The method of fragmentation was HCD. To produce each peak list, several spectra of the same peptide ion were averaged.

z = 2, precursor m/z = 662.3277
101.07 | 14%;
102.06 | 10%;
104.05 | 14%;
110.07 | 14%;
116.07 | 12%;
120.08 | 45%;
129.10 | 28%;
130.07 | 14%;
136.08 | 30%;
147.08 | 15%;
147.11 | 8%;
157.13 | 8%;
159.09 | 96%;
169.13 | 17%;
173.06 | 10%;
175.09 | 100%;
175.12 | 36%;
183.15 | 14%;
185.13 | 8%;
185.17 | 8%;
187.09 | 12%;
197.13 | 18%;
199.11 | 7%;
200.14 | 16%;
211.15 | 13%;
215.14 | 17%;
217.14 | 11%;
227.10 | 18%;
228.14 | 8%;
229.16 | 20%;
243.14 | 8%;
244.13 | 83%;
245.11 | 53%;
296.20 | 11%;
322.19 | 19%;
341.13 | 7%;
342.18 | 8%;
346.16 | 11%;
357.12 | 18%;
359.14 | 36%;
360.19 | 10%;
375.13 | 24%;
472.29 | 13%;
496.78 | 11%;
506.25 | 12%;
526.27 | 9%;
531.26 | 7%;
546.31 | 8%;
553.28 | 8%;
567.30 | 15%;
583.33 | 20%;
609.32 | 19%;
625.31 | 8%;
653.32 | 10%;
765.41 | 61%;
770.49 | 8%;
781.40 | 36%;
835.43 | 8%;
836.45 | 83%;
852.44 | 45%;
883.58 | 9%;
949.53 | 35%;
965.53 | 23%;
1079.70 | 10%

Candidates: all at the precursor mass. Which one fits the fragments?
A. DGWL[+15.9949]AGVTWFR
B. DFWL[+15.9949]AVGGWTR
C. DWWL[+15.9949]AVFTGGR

A, DGWL[+15.9949]AGVTWFR. b and y ion matches: 8 for A, 2 for B and 2 for C.

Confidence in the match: very strong, 99%
Fragment ions: 159.09 (imm W) | 836.45 (y7) | 765.41 (y6) | 120.08 (imm F) | 175.12 (y1) | 359.14 (b3) | 965.53 (y8) | 609.32 (y4) | 322.19 (y2) | 567.30 (y9-18^2) | 173.06 (b2) | 228.14 (internal-AGV) | 341.13 (b3-18)